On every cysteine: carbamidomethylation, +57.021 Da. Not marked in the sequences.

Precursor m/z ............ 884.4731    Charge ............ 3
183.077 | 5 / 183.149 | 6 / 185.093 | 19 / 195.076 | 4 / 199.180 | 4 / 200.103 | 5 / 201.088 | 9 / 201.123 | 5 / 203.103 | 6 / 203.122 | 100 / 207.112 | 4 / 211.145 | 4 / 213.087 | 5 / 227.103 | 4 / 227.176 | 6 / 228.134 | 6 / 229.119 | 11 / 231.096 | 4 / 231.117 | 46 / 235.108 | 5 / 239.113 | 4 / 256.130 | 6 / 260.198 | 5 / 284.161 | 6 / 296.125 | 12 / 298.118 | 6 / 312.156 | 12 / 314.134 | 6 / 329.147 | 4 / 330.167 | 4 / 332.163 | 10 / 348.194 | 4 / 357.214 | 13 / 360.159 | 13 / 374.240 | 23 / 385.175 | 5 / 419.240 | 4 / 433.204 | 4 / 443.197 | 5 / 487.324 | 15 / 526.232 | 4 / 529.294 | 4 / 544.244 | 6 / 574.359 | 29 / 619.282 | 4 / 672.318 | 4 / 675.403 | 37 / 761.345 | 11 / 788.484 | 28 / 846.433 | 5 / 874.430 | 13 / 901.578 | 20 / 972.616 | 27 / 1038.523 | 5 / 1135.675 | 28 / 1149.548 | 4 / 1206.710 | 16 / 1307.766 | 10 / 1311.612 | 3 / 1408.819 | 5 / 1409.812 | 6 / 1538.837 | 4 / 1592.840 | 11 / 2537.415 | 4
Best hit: SVPNTGTARMVETTAYALLTSLNLK, probability 0.98
PTMs: none
Cleavages seen: 13 of 24
Protein's organism: Homo sapiens
Peak annotations: y2 260.198, b3 284.161, int VET-H2O 312.156, int VET 330.167, int YAL 348.194, y3-NH3 357.214, int MVE 360.159, y3 374.240, y4 487.324, y5 574.359, y6 675.403, y7 788.484, y8 901.578, y9 972.616, y10 1135.675, y11 1206.710, y12 1307.766, y13 1408.819, y13 M+1 1409.812

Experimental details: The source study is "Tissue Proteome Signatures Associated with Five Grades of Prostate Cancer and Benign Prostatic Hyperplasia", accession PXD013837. The biological material was derived from Homo sapiens. Recorded for this sample: material: prostate tissue; clinical group: benign prostatic hyperplasia. Digestion: trypsin. Fragmentation by HCD; spectra measured on Q Exactive.